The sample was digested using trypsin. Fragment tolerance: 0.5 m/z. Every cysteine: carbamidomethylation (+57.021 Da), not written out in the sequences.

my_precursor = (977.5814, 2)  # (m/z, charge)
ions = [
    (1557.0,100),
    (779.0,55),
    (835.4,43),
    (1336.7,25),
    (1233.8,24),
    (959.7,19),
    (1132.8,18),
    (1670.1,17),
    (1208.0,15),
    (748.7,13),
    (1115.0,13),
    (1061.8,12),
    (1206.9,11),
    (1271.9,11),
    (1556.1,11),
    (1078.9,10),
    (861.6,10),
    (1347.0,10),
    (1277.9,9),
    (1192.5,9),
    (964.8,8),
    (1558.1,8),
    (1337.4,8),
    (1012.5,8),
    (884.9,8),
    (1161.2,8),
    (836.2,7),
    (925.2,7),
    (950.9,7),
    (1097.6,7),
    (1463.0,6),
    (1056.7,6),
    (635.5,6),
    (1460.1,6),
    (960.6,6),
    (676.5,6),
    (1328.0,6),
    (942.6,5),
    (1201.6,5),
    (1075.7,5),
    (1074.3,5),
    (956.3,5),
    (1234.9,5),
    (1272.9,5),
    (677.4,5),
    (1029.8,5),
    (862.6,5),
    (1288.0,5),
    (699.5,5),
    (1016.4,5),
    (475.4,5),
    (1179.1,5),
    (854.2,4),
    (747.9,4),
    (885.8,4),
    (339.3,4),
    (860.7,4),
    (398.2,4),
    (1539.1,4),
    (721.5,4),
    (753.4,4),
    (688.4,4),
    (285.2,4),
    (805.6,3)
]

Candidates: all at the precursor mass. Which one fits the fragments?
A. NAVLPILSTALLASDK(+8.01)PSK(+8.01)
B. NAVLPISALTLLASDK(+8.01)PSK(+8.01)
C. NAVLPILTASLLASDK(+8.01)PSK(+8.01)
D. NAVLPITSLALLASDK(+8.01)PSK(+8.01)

Option C: NAVLPILTASLLASDK(+8.01)PSK(+8.01). Per candidate, the matched b and y ions number 18 for A, 17 for B, 20 for C and 16 for D.

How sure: 99%
Fragment matches: 1557.0 (y15) | 779.0 (y15^2) | 835.4 (y16^2) | 1233.8 (y12) | 1132.8 (y11) | 1670.1 (y16) | 748.7 (y7) | 1061.8 (y10) | 1206.9 (b12) | 861.6 (y8) | 1347.0 (y13) | 1277.9 (b13) | 1558.1 (y15 M+1) | 1463.0 (b15-17) | 1075.7 (b11-18) | 1234.9 (y12 M+1) | 862.6 (y8 M+1) | 475.4 (y4) | 339.3 (y3) | 1539.1 (y15-18) | 721.5 (b7) | 285.2 (b3) | 805.6 (b8-17)